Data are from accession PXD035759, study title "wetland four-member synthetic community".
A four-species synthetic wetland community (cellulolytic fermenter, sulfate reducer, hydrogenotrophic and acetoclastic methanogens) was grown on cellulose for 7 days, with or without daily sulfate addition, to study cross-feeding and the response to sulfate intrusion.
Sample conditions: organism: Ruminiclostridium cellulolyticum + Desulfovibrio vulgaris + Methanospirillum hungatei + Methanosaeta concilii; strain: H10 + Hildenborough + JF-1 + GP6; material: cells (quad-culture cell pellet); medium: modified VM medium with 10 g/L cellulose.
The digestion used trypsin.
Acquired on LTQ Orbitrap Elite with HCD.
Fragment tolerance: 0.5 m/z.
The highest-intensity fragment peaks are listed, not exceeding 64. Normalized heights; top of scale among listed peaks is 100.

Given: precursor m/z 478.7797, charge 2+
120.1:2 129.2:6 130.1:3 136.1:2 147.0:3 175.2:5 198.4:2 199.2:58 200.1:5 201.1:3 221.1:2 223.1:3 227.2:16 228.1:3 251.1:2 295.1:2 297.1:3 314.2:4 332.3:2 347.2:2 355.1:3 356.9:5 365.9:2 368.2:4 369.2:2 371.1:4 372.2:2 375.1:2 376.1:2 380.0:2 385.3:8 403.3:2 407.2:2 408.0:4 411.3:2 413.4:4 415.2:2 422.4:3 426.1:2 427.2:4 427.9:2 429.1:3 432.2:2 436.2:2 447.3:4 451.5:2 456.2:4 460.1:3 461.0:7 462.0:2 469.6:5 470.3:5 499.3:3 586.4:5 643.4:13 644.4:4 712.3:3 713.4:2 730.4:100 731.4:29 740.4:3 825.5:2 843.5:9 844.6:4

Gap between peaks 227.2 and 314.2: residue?
The difference is 87.0, which corresponds to serine (S), residue mass 87.0.

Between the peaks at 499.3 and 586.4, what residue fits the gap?
The two peaks differ by 87.1; this matches serine (S), residue mass 87.0.

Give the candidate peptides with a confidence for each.
LLSGSNPIR
Reliability: very strong

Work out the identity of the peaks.
175.2: y1
199.2: a2
227.2: b2
314.2: b3
385.3: y3
499.3: y4
586.4: y5
643.4: y6
644.4: y6 M+1
712.3: y7-18
730.4: y7
731.4: y7 M+1
843.5: y8
844.6: y8 M+1

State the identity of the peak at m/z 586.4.
For m/z 586.4, the assignment is y5: the last 5 residues (SNPIR), charge 1+.

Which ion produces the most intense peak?
The ion observed at m/z 730.4 is y7. It represents the last 7 residues (SGSNPIR), charge 1+.

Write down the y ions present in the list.
y1, y3, y4, y5, y6, y7 and y8.

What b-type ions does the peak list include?
b2 and b3.